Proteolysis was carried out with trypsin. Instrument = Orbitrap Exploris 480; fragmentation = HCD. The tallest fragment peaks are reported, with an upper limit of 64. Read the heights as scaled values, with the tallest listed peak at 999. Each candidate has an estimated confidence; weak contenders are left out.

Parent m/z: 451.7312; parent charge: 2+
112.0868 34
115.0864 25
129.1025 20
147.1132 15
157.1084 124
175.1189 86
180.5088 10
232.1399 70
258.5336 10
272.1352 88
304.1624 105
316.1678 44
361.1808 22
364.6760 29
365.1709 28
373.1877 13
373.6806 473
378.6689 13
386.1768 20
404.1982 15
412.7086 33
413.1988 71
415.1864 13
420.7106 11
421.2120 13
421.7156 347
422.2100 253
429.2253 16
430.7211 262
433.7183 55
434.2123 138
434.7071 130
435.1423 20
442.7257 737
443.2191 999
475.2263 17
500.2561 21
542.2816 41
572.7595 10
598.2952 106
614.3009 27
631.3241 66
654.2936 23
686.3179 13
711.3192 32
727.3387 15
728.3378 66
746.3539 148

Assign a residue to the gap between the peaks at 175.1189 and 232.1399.
The observed gap, 57.0210, agrees with the residue mass of glycine (G), 57.0215.

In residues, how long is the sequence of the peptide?
7 amino acid residues.

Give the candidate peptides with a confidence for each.
1. RDNREGR (0.99)

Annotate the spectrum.
112.0868: imm(R-NH3) | 157.1084: y1-H2O | 175.1189: y1 | 232.1399: y2 | 272.1352: b2 | 316.1678: y5(2+) | 361.1808: y3 | 364.6760: b6(2+) | 365.1709: y6-NH3(2+) | 373.6806: y6(2+) | 386.1768: b3 | 442.7257: p-H2O(2+) | 443.2191: p-NH3(2+) | 500.2561: y4-NH3 | 542.2816: b4 | 614.3009: y5-NH3 | 631.3241: y5 | 654.2936: b5-NH3 | 711.3192: b6-NH3 | 728.3378: b6 | 746.3539: y6

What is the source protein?
Uncharacterized protein (Amuc_1704, B2UMG6), residues 60 to 66.